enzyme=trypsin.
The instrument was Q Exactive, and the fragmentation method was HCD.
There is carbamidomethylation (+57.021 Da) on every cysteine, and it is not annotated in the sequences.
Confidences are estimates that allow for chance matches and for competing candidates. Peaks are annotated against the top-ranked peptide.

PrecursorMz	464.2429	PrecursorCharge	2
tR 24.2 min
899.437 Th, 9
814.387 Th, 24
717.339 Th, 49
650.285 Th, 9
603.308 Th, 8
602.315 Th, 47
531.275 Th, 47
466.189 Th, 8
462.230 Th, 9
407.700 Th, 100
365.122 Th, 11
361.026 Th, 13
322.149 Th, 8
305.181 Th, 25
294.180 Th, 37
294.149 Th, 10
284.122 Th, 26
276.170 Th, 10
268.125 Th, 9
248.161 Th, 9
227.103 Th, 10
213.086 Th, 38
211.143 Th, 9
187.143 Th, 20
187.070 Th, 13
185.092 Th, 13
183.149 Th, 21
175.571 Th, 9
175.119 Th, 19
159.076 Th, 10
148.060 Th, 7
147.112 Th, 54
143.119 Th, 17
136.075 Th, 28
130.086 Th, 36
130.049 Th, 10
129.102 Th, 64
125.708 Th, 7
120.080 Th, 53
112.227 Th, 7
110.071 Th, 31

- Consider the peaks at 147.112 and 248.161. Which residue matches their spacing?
  Measured gap 101.049 versus residue mass 101.048: a match to threonine (T).

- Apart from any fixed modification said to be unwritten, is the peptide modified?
  No, there is none to report.

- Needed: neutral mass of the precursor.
  926.471 Da [(m/z − 1.00728) × 2].

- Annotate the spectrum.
  y1-H2O = 129.102 | y1-NH3 = 130.086 | y1 = 147.112 | int. GT = 159.076 | a2 = 183.149 | int. PD-CO = 185.092 | int. DA = 187.070 | b2 = 211.143 | int. PD = 213.086 | int. PE = 227.103 | y2 = 248.161 | int. PDA = 284.122 | y3 = 305.181 | y8++ = 407.700 | y5 = 531.275 | y6 = 602.315 | y7 = 717.339 | y8 = 814.387

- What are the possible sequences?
  LPDAPEGTK
Chance of being right: 99%

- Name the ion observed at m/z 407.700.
  At m/z 407.700 the ion is y8++, which denotes the last 8 residues (PDAPEGTK), charge 2+.

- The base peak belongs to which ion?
  That's y8++ at m/z 407.700, in other words the last 8 residues (PDAPEGTK), charge 2+.